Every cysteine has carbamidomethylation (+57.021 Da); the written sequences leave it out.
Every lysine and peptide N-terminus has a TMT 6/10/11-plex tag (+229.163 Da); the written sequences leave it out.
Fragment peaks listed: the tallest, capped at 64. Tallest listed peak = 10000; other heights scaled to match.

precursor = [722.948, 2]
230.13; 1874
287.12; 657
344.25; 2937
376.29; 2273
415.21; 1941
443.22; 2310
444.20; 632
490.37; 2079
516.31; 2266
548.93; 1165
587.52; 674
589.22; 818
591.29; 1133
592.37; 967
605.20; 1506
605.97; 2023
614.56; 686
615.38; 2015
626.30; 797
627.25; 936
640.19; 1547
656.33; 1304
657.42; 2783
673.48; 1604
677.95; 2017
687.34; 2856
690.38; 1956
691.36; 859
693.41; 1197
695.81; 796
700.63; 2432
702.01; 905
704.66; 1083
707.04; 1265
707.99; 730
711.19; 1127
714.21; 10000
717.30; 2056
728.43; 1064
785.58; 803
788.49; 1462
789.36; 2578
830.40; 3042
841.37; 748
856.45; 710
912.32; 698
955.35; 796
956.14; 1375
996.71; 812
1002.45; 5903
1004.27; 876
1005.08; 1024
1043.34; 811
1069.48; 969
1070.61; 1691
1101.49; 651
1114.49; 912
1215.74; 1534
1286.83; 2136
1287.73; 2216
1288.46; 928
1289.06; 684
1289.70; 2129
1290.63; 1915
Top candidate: TANVLGAVNK
Match probability: 99%
PTMs: only the fixed ones
Matched intensity: 25%
Source protein: Sister chromatid cohesion protein PDS5 homolog B (Pds5b, Q4VA53)
Protein positions: 1127-1136
Measured neutral mass: 1443.881 Da
Order not shown by the fragments: T1-N3
Labelled peaks:
230.13; 1874 n/a
287.12; 657 n/a
344.25; 2937 n/a
376.29; 2273 y1
415.21; 1941 n/a
443.22; 2310 n/a
444.20; 632 n/a
490.37; 2079 y2
516.31; 2266 b3
548.93; 1165 n/a
587.52; 674 a4
589.22; 818 n/a
591.29; 1133 n/a
592.37; 967 n/a
605.20; 1506 n/a
605.97; 2023 n/a
614.56; 686 n/a
615.38; 2015 b4
626.30; 797 n/a
627.25; 936 n/a
640.19; 1547 n/a
656.33; 1304 n/a
657.42; 2783 n/a
673.48; 1604 n/a
677.95; 2017 n/a
687.34; 2856 n/a
690.38; 1956 n/a
691.36; 859 n/a
693.41; 1197 n/a
695.81; 796 n/a
700.63; 2432 n/a
702.01; 905 n/a
704.66; 1083 n/a
707.04; 1265 n/a
707.99; 730 n/a
711.19; 1127 n/a
714.21; 10000 prec-H2O++
717.30; 2056 n/a
728.43; 1064 b5
785.58; 803 b6
788.49; 1462 n/a
789.36; 2578 n/a
830.40; 3042 y6
841.37; 748 n/a
856.45; 710 b7
912.32; 698 n/a
955.35; 796 n/a
956.14; 1375 n/a
996.71; 812 n/a
1002.45; 5903 n/a
1004.27; 876 n/a
1005.08; 1024 n/a
1043.34; 811 n/a
1069.48; 969 b9
1070.61; 1691 n/a
1101.49; 651 n/a
1114.49; 912 n/a
1215.74; 1534 n/a
1286.83; 2136 n/a
1287.73; 2216 n/a
1288.46; 928 n/a
1289.06; 684 n/a
1289.70; 2129 n/a
1290.63; 1915 n/a

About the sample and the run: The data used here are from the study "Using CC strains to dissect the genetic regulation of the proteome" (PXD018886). The sample originates from Mus musculus. Liver lysed in urea/EPPS, reduced, alkylated, Lys-C/trypsin digested, TMT11plex labelled with pooled reference channel, basic pH reversed-phase fractionation (12 of 24 fractions), nanoLC on Accucore C18, Orbitrap Fusion Lumos SPS-MS3. Cleavage enzyme: trypsin. Instrument used: Orbitrap Fusion Lumos. Fragmentation used: CID. Fragment m/z values are accurate only to about 0.5.